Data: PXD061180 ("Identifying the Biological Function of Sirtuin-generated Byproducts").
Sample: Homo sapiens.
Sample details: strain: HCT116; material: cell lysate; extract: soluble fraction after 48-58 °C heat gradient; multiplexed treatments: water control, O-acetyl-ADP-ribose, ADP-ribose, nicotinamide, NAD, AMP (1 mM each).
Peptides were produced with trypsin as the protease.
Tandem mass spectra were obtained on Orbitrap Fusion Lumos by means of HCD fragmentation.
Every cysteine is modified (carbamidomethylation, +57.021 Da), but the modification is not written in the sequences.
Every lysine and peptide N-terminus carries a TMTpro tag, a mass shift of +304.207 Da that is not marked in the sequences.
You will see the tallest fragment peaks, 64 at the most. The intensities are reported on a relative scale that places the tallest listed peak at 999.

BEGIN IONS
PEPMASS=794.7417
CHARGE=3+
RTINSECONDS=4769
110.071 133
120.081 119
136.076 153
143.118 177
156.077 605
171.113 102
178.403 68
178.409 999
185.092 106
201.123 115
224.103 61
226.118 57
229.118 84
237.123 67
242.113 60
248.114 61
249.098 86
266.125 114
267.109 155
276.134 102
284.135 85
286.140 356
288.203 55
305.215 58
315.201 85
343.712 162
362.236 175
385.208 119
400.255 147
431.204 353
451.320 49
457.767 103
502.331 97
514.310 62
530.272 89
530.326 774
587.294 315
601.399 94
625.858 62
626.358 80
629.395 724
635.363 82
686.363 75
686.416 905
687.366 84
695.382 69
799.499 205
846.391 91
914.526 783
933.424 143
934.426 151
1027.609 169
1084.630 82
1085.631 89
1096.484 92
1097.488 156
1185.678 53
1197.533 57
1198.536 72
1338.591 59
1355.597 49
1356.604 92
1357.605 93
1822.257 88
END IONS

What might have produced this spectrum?
GPAVGIDLGTTYSCVGVFQH 0.99

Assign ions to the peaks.
156.077 = y1, 284.135 = y2, 431.204 = y3, 530.272 = y4, 587.294 = y5, 686.363 = y6, 846.391 = y7, 933.424 = y8, 1096.484 = y9, 1197.533 = y10, 1355.597 = y12, 362.236 = b1, 530.326 = b3, 629.395 = b4, 686.416 = b5, 799.499 = b6, 914.526 = b7, 1027.609 = b8, 1084.630 = b9, 1185.678 = b10, 266.125 = y2-H2O, 267.109 = y2-NH3, 502.331 = a3, 601.399 = a4, 143.118 = int AV-CO, 171.113 = int AV, 201.123 = int ID-CO, 229.118 = int ID, 276.134 = int FQ, 286.140 = int GID, 385.208 = int VGID, 110.071 = imm(H), 120.081 = imm(F), 136.076 = imm(Y), 305.215 = tag ion, 934.426 = y8+i, 1085.631 = b9+i, 1198.536 = y10+i